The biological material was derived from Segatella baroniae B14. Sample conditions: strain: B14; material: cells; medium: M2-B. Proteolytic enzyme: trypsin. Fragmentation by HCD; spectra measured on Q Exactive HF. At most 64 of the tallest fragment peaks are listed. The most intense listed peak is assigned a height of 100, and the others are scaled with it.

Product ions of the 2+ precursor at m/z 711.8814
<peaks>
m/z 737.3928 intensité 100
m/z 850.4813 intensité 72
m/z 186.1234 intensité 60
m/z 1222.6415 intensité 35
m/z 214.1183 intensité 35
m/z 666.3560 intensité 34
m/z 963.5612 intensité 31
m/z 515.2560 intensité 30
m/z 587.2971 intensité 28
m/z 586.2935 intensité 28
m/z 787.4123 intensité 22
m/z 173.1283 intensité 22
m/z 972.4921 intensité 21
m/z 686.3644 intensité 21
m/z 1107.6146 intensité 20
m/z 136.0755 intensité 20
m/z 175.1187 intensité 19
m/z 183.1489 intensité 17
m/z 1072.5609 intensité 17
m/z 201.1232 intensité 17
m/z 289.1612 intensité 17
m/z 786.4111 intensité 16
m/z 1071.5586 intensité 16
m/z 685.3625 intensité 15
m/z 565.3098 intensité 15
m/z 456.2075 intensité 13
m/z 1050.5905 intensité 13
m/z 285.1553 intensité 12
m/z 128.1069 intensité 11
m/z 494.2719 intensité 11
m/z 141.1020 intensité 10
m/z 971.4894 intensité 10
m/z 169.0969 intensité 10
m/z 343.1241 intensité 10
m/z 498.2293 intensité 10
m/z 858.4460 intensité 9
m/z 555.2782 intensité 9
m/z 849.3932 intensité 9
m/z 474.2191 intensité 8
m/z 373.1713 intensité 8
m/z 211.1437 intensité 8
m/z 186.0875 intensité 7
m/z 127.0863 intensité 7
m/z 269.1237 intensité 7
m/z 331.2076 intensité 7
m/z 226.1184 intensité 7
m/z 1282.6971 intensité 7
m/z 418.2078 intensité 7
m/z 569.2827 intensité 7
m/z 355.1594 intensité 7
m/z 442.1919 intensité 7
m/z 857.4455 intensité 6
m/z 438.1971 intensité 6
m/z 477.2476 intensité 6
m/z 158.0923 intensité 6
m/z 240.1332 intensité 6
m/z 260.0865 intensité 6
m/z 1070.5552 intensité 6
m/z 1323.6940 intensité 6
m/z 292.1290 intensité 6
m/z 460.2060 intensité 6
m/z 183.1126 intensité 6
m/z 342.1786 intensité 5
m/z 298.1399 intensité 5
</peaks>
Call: VTDGSLIATAYGVR, 99%
Mods: none
Molecular formula: C62H103N17O21
Calculated monoisotopic mass: 1421.7514 Da
Mass error: -2.2 ppm
Matched intensity: 50%
Bonds covered: 12 of 13
Taxon: Segatella baroniae
Order not shown by the fragments: G12-V13
Ion assignments:
<peaks>
m/z 737.3928 intensité 100 <y7>
m/z 850.4813 intensité 72 <y8>
m/z 186.1234 intensité 60 <unassigned>
m/z 1222.6415 intensité 35 <y12>
m/z 214.1183 intensité 35 <unassigned>
m/z 666.3560 intensité 34 <y6>
m/z 963.5612 intensité 31 <y9>
m/z 515.2560 intensité 30 <unassigned>
m/z 587.2971 intensité 28 <unassigned>
m/z 586.2935 intensité 28 <unassigned>
m/z 787.4123 intensité 22 <unassigned>
m/z 173.1283 intensité 22 <a2>
m/z 972.4921 intensité 21 <unassigned>
m/z 686.3644 intensité 21 <b7>
m/z 1107.6146 intensité 20 <y11>
m/z 136.0755 intensité 20 <immonium Y>
m/z 175.1187 intensité 19 <y1>
m/z 183.1489 intensité 17 <unassigned>
m/z 1072.5609 intensité 17 <unassigned>
m/z 201.1232 intensité 17 <b2>
m/z 289.1612 intensité 17 <unassigned>
m/z 786.4111 intensité 16 <unassigned>
m/z 1071.5586 intensité 16 <unassigned>
m/z 685.3625 intensité 15 <unassigned>
m/z 565.3098 intensité 15 <y5>
m/z 456.2075 intensité 13 <unassigned>
m/z 1050.5905 intensité 13 <y10>
m/z 285.1553 intensité 12 <unassigned>
m/z 128.1069 intensité 11 <unassigned>
m/z 494.2719 intensité 11 <y4>
m/z 141.1020 intensité 10 <unassigned>
m/z 971.4894 intensité 10 <unassigned>
m/z 169.0969 intensité 10 <unassigned>
m/z 343.1241 intensité 10 <unassigned>
m/z 498.2293 intensité 10 <unassigned>
m/z 858.4460 intensité 9 <unassigned>
m/z 555.2782 intensité 9 <b6-H2O>
m/z 849.3932 intensité 9 <unassigned>
m/z 474.2191 intensité 8 <unassigned>
m/z 373.1713 intensité 8 <b4>
m/z 211.1437 intensité 8 <unassigned>
m/z 186.0875 intensité 7 <unassigned>
m/z 127.0863 intensité 7 <unassigned>
m/z 269.1237 intensité 7 <unassigned>
m/z 331.2076 intensité 7 <y3>
m/z 226.1184 intensité 7 <unassigned>
m/z 1282.6971 intensité 7 <unassigned>
m/z 418.2078 intensité 7 <unassigned>
m/z 569.2827 intensité 7 <unassigned>
m/z 355.1594 intensité 7 <b4-H2O>
m/z 442.1919 intensité 7 <b5-H2O>
m/z 857.4455 intensité 6 <unassigned>
m/z 438.1971 intensité 6 <unassigned>
m/z 477.2476 intensité 6 <y4-NH3>
m/z 158.0923 intensité 6 <y1-NH3>
m/z 240.1332 intensité 6 <unassigned>
m/z 260.0865 intensité 6 <internal-DGS>
m/z 1070.5552 intensité 6 <unassigned>
m/z 1323.6940 intensité 6 <y13>
m/z 292.1290 intensité 6 <internal-AYG>
m/z 460.2060 intensité 6 <b5>
m/z 183.1126 intensité 6 <b2-H2O>
m/z 342.1786 intensité 5 <unassigned>
m/z 298.1399 intensité 5 <b3-H2O>
</peaks>